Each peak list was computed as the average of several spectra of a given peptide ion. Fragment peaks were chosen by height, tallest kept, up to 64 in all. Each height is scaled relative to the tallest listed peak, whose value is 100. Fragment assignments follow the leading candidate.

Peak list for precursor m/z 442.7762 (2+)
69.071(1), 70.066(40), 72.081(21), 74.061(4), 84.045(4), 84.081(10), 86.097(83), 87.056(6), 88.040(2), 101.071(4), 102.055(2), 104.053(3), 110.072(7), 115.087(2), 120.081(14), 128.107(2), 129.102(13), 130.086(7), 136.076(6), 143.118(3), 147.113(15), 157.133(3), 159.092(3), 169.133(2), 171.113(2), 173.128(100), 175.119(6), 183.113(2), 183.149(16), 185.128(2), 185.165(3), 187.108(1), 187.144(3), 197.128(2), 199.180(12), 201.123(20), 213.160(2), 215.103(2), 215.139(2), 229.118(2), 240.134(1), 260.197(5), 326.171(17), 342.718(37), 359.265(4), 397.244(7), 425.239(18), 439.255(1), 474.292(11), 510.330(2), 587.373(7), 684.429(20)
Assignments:
- y1 +K, 147.113
- y2 +L, 260.197
- y3 +V, 359.265
- y4 +D, 474.292
- y5 +I, 587.373
- y6 +P, 684.429
- y6 2+, 342.718
- b2 +SL, 201.123
- y1-H2O, 129.102
- y1-NH3, 130.086
- b2-H2O, 183.113
- a2, 173.128
- int VL-CO, 185.165
- int DV-CO, 187.108
- int VL, 213.160
- int DV, 215.103
- int ID, 229.118
- int PID, 326.171
- int PIDV, 425.239
- int LPID, 439.255
- immonium P, 70.066
- immonium V, 72.081
- immonium K-NH3, 84.081
- immonium L/I, 86.097
- immonium D, 88.040
Match: SLPIDVLK (prob. 0.99)
Modifications: none
Elemental formula: C41H73N9O12
Bonds covered: 6 of 7
Organism: Escherichia coli

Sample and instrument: The analysed material came from Escherichia coli. The fragmentation method was HCD.